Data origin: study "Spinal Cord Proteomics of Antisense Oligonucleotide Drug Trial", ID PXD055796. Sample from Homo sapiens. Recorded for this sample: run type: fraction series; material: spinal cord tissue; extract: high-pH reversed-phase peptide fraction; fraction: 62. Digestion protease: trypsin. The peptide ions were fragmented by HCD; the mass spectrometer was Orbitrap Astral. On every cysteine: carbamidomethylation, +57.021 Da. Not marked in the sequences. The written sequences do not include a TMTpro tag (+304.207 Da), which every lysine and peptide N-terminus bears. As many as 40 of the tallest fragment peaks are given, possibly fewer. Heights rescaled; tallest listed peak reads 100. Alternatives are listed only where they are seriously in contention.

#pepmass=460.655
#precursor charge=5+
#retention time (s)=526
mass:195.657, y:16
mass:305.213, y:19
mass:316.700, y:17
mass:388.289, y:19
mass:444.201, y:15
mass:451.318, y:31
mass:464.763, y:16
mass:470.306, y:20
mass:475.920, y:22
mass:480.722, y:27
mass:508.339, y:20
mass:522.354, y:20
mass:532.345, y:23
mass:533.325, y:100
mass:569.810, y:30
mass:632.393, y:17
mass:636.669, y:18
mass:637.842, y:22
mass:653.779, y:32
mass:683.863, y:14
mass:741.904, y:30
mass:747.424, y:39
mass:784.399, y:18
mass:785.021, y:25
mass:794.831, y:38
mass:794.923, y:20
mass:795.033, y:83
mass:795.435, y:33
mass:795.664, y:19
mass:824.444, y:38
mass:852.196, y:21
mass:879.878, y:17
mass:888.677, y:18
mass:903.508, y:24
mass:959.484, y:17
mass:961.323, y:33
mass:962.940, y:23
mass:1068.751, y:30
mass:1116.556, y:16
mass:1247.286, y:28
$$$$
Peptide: IDVDAPDIDIHGPDAK
Match probability: 90%
Modified residues: only the fixed ones; Formula: C89[13C]14H165N21[15N]4O33; Calculated monoisotopic mass: 2298.2353 Da; Explained intensity: 27%; Bond coverage: 6 of 15; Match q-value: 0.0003; Protein match: Neuroblast differentiation-associated protein AHNAK (AHNAK, Q09666); Neutral mass: 2298.239 Da
Interpreted peaks: whole tag 305.21, y1+ 451.32, y6++ 464.76, y2+ 522.35, b2+ 533.33, y8-H2O++ 569.81, b3+ 632.39, y10-H2O++ 683.86, b4+ 747.42